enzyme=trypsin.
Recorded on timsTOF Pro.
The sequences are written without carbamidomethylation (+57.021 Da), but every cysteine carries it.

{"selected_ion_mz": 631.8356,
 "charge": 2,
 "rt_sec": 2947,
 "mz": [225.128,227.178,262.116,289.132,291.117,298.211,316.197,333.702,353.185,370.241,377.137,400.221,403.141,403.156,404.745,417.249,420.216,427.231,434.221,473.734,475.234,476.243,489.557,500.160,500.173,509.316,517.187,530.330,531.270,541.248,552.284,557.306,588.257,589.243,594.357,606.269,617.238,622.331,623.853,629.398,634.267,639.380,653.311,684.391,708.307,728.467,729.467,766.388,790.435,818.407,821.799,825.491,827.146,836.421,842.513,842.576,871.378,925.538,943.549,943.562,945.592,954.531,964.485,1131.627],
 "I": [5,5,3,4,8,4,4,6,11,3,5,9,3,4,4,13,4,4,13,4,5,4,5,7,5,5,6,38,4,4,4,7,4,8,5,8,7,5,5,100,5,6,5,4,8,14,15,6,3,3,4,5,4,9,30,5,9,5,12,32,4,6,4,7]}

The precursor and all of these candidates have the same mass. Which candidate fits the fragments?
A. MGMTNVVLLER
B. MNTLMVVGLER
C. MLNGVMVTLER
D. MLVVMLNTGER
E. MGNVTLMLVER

Best fit: A
b and y ions matched to peaks: 8 for A, 2 for B, 2 for C, 1 for D and 1 for E.

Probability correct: 0.99
Annotation:
400.22 y3-NH3
403.14 b4-H2O
417.25 y3
517.19 b5-H2O
530.33 y4
557.31 y10-H2O^2+
617.24 b6-NH3
629.40 y5
634.27 b6
728.47 y6
825.49 y7-NH3
842.51 y7
925.54 y8-H2O
943.56 y8
1131.63 y10